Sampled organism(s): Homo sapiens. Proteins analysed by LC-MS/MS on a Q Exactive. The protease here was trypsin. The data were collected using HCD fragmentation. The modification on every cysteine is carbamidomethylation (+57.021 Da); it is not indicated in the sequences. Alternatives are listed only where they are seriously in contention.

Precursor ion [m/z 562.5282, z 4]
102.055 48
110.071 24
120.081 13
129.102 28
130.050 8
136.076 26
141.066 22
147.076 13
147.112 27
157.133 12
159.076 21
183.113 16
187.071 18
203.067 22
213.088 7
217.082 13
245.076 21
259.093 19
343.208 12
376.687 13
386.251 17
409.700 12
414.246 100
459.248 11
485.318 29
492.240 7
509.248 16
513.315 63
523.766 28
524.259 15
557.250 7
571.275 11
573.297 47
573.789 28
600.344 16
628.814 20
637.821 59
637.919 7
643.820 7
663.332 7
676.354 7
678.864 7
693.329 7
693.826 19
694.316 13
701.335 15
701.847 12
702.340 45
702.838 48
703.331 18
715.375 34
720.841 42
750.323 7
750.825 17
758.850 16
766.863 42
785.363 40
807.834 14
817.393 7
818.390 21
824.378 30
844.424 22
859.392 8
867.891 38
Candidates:
- RSVAVSDEEEVEEEAERRK	0.99
Mods: none; Molecular formula: C90H151N29O38; Mass error: +2.8 ppm; Explained intensity: 61%; Bond coverage: 11 of 18; Taxon: Homo sapiens
Fragment annotation: 147.112 is y1; 459.248 is y7^2+; 523.766 is y8^2+; 573.297 is y9^2+; 637.821 is y10^2+; 702.340 is y11^2+; 766.863 is y12^2+; 824.378 is y13^2+; 867.891 is y14^2+; 343.208 is b3; 414.246 is b4; 513.315 is b5; 600.344 is b6; 715.375 is b7; 844.424 is b8; 129.102 is y1-H2O; 628.814 is y10-H2O^2+; 693.329 is y11-H2O^2+; 693.826 is y11-NH3^2+; 386.251 is a4; 485.318 is a5; 203.067 is internal SD; 217.082 is internal DE-CO; 245.076 is internal DE; 259.093 is internal EE; 102.055 is immonium E; 702.838 is y11^2+ 13C